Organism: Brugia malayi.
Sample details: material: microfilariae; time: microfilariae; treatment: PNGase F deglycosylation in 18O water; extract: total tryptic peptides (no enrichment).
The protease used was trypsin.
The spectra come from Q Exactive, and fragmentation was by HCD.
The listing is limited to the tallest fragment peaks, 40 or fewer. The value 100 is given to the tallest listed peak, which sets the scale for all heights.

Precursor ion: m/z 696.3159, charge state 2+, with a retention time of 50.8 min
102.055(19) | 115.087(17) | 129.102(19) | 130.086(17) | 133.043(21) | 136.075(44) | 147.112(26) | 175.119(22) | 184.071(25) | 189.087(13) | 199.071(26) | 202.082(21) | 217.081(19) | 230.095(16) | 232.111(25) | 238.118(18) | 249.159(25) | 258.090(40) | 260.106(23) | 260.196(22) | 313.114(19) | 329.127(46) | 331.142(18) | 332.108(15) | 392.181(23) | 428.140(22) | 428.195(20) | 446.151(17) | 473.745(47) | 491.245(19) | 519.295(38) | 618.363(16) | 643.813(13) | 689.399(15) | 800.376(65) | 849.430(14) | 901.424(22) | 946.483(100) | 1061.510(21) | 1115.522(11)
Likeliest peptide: GGSEDPC(+57.02)AVC(+57.02)VLK
Probability: 99%
PTMs: carbamidomethylation on C7 and carbamidomethylation on C10; Formula: C56H94N16O21S2; Precursor error: -3.5 ppm; Cleavages seen: 9 of 12; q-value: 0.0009; Measured neutral mass: 1390.617 Da; Peptide ends: one end was not made by the enzyme; Order not shown by the fragments: G1-S3, C10-V11
Peak identities: y1+ = 147.112, y2+ = 260.196, y4+ = 519.295, y5+ = 618.363, y6+ = 689.399, y7+ = 849.430, y8+ = 946.483, y8++ = 473.745, y9+ = 1061.510, b3+ = 202.082, b5+ = 446.151, y1-H2O+ = 129.102, y1-NH3+ = 130.086, b3-H2O+ = 184.071, b4-H2O+ = 313.114, b5-H2O+ = 428.140, int SE-CO = 189.087, int SE-H2O = 199.071, int SE = 217.081, int PC(+57.02)-CO = 230.095, int VC(+57.02)-CO = 232.111, int PC(+57.02) = 258.090, int VC(+57.02) = 260.106, int PC(+57.02)A = 329.127, int C(+57.02)AV = 331.142, int SED = 332.108, int PC(+57.02)AV = 428.195, immonium E = 102.055, immonium C(cam) = 133.043